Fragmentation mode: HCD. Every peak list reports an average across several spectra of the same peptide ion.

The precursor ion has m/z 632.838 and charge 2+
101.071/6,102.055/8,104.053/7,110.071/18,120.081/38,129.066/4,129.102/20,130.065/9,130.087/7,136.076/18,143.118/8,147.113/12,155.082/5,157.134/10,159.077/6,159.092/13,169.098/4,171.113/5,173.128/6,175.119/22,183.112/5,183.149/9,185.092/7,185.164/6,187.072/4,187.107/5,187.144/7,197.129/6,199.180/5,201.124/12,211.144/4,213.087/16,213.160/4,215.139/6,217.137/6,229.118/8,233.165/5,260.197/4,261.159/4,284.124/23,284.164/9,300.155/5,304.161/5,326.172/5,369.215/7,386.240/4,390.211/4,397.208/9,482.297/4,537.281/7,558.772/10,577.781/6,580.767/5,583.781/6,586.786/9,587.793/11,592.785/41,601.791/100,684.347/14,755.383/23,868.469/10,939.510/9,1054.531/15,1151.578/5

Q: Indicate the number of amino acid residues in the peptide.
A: Number of residues: 12.

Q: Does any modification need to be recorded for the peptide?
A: No, there is none to report.

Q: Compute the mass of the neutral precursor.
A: In daltons, 1263.661, from (m/z − 1.00728) × 2.

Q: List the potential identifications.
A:
1. LPDALAFFGGTR (0.99)

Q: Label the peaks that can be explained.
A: 120.08 -> imm(F) | 175.12 -> y1+ | 183.15 -> a2+ | 211.14 -> b2+ | 284.12 -> internal PDA | 300.16 -> internal DAL | 326.17 -> b3+ | 369.22 -> a4+ | 390.21 -> y4+ | 397.21 -> b4+ | 537.28 -> y5+ | 684.35 -> y6+ | 755.38 -> y7+ | 868.47 -> y8+ | 939.51 -> y9+ | 1054.53 -> y10+ | 1151.58 -> y11+

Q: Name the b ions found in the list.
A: b2, b3 and b4.